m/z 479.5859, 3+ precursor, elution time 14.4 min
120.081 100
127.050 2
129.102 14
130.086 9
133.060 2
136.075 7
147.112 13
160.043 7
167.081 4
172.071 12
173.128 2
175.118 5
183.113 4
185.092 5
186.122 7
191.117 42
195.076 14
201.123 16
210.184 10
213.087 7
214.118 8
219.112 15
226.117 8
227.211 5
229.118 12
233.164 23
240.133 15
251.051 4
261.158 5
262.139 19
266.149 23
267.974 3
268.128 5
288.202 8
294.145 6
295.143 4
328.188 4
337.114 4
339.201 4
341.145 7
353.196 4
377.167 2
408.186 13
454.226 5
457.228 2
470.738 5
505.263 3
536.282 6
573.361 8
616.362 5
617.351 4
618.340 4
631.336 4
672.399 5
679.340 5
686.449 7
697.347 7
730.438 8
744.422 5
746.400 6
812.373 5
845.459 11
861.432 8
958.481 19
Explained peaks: 120.081 [imm(F)] | 129.102 [y1-H2O] | 130.086 [y1-NH3] | 147.112 [y1] | 185.092 [internal-PD-CO] | 191.117 [a2] | 213.087 [internal-PD] | 219.112 [b2] | 233.164 [internal-FL-CO] | 261.158 [internal-FL] | 262.139 [y2] | 295.143 [internal-FF] | 341.145 [internal-PDQ] | 377.167 [y3] | 454.226 [internal-LPDQ] | 470.738 [y8-H2O++] | 505.263 [y4] | 536.282 [y9++] | 618.340 [y5] | 697.347 [internal-PDQLKD] | 746.400 [y6] | 861.432 [y7] | 958.481 [y8]
Match: AFFLPDQLKDDK
ID confidence: firm, 99%
PTMs: none | Elemental formula: C67H101N15O20 | Intensity explained: 53% | Protein match: Alkyldihydroxyacetonephosphate synthase (eapA, O96759) | Protein positions: 103-114 | Protein's organism: Dictyostelium discoideum | Residues the ladder does not order: A1-F2

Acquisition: The study covers Dictyostelium discoideum and Salmonella enterica subsp. enterica serovar Typhimurium str. 14028S. The sample: fraction: gel slice 4. The proteins underwent trypsin digestion. Instrument = Q Exactive; fragmentation = HCD.